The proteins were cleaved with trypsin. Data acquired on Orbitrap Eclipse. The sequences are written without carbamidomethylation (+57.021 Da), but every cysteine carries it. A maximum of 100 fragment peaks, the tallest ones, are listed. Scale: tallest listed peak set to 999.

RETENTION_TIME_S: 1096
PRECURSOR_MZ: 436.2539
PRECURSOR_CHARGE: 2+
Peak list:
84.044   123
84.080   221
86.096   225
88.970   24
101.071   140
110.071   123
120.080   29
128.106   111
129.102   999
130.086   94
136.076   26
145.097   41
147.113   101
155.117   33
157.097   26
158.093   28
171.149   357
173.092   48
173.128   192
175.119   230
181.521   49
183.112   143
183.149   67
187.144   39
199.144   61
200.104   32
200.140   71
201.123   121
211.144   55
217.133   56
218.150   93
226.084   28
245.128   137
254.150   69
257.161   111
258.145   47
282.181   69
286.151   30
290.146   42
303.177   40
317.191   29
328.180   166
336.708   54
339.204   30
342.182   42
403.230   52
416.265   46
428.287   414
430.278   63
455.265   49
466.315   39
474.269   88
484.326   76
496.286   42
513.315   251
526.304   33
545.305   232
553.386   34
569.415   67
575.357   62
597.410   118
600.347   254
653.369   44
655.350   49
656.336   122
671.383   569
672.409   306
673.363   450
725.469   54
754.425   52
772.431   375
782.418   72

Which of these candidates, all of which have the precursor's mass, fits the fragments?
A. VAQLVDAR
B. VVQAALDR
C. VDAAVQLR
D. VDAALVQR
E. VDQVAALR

Candidate B, VVQAALDR. b and y ions matched to peaks: 2 for A, 8 for B, 3 for C, 3 for D and 3 for E.

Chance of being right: 99%
Fragment annotation: 175.12 (y1); 290.15 (y2); 403.23 (y3); 474.27 (y4); 545.31 (y5); 673.36 (y6); 772.43 (y7); 199.14 (b2); 158.09 (y1-NH3); 655.35 (y6-H2O); 656.34 (y6-NH3); 328.18 (y6-H2O²⁺); 754.43 (y7-H2O); 171.15 (a2); 84.04 (Q-NH3 immonium); 86.10 (L/I immonium); 101.07 (Q immonium)